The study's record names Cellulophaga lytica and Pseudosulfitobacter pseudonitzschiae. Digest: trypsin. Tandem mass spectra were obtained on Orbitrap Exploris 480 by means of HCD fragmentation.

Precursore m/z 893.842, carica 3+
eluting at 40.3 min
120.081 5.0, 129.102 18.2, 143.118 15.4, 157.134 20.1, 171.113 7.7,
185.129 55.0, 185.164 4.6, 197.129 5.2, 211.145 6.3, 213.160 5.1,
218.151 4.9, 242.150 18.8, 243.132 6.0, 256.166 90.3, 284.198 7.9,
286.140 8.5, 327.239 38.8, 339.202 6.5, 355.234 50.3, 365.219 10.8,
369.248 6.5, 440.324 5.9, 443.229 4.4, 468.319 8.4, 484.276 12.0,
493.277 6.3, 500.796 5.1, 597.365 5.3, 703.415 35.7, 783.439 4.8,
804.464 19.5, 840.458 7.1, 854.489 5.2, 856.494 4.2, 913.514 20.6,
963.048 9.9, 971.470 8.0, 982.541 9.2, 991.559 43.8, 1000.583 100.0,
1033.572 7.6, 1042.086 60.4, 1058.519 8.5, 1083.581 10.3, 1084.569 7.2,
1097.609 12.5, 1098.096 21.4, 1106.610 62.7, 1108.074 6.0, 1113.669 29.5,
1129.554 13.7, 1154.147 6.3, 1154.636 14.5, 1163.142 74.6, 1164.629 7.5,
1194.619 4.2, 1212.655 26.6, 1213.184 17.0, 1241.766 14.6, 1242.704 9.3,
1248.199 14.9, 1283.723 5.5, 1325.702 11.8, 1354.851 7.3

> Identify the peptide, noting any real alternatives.
1. IAAVLETGVNNNELKLPVTPLQFAK	99%

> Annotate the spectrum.
120.081 immonium F, 129.102 y1-H2O, 143.118 int AV-CO, 157.134 a2, 171.113 int AV, 185.129 b2, 185.164 int VL-CO, 197.129 int PV, 211.145 int LP, 213.160 int VL, 218.151 y2, 242.150 int LQ, 243.132 int LE, 256.166 b3, 284.198 int AVL, 327.239 a4, 339.202 int PLQ, 355.234 b4, 365.219 y3, 440.324 a5, 468.319 b5, 493.277 y4, 500.796 y9^2, 597.365 b6, 703.415 y6, 804.464 y7, 856.494 y15^2, 913.514 y16^2, 963.048 y17^2, 991.559 y18^2, 1000.583 y9, 1033.572 y19-NH3^2, 1042.086 y19^2, 1097.609 y20-H2O^2, 1098.096 y20-NH3^2, 1106.610 y20^2, 1113.669 y10, 1154.147 y21-H2O^2, 1154.636 y21-NH3^2, 1163.142 y21^2, 1241.766 y11, 1248.199 y23^2, 1283.723 y24^2, 1354.851 y12

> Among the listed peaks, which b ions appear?
b2, b3, b4, b5 and b6.